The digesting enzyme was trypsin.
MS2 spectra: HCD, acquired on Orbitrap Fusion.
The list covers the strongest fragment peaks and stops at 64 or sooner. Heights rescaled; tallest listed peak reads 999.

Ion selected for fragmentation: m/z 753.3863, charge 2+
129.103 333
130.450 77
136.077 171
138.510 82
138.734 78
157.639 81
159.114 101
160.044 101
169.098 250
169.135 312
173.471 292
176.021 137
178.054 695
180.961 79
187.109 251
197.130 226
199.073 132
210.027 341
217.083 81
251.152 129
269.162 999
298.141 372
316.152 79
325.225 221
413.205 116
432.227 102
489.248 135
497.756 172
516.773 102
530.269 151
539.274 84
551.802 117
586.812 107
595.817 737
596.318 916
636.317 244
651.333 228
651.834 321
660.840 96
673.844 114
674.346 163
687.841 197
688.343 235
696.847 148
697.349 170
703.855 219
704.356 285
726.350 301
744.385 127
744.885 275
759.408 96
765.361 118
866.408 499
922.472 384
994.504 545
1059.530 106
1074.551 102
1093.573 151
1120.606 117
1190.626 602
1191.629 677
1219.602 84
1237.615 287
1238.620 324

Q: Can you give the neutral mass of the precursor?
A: 1504.758 Da [(m/z − 1.00728) × 2].

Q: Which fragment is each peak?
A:
y(2) +HL	269.16
y(3) +Y	432.23
y(4) +G	489.25
y(5) +F	636.32
y(6) +E	765.36
y(7) +T	866.41
y(8) +K	994.50
y(8)²⁺	497.76
y(9) +V	1093.57
y(10) +P	1190.63
y(10)²⁺	595.82
y(12)²⁺ +SE	703.86
b(2) +VS	187.11
b(3) +E	316.15
b(4) +P	413.21
b(10)	1074.55
b(11) +Y	1237.62
b(12)²⁺ +H	687.84
y(2)-H2O	251.15
y(10)-H2O²⁺	586.81
y(11)-H2O²⁺	651.33
b(2)-H2O	169.10
b(3)-H2O	298.14
b(11)-H2O	1219.60
a(2)	159.11
precursor-H2O²⁺	744.39
internal PV-CO	169.14
internal PV	197.13
internal SE-H2O	199.07
internal SE	217.08
internal PVK	325.23
imm(Y)	136.08
y(10)²⁺ iso1	596.32
y(11)-H2O²⁺ iso1	651.83
b(12)²⁺ iso1	688.34
y(12)²⁺ iso1	704.36
y(10) iso1	1191.63
b(11) iso1	1238.62

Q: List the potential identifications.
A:
- VSEPVKTEFGYHL [99%]

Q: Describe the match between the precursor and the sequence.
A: The expected m/z is 753.3854, making the error +1.2 ppm.

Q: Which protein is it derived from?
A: PpiC domain-containing protein (kuste3099, Q1Q1H0, Kuenenia stuttgartiensis), residues 364 to 376; it is shared, with other genes numbering 1.

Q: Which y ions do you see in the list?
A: y2, y3, y4, y5, y6, y7, y8, y9, y10 and y12.

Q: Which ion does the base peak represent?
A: That's y(2) at m/z 269.162, in other words the last 2 residues (HL), charge 1+.